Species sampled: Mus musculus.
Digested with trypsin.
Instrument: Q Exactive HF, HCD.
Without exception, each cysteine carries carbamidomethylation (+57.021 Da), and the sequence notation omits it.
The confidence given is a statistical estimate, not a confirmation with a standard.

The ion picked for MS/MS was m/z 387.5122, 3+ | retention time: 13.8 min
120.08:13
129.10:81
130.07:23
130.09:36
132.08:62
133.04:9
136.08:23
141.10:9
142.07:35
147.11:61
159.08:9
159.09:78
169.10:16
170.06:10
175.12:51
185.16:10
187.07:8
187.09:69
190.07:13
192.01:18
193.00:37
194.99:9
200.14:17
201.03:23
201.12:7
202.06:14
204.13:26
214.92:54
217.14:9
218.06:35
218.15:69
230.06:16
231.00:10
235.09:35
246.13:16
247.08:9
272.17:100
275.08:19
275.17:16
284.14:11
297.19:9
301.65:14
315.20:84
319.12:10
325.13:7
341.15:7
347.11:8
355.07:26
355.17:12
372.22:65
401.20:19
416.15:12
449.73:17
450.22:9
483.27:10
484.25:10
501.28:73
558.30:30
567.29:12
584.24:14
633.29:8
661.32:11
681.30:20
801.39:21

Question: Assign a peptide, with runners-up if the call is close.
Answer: MMPPAHYDAK [99%]

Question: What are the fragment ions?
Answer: 147.11 y1; 218.15 y2; 633.29 y5; 801.39 y7; 401.20 y7^2; 449.73 y8^2; 129.10 y1-H2O; 130.09 y1-NH3; 200.14 y2-H2O; 201.12 y2-NH3; 235.09 a2; 136.08 Imm-Y

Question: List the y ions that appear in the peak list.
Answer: y1, y2, y5, y7 and y8.

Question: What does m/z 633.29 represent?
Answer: The peak at m/z 633.29 is assigned to y5, which represents the last 5 residues (HYDAK), charge 1+.

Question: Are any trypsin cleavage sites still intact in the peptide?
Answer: None present.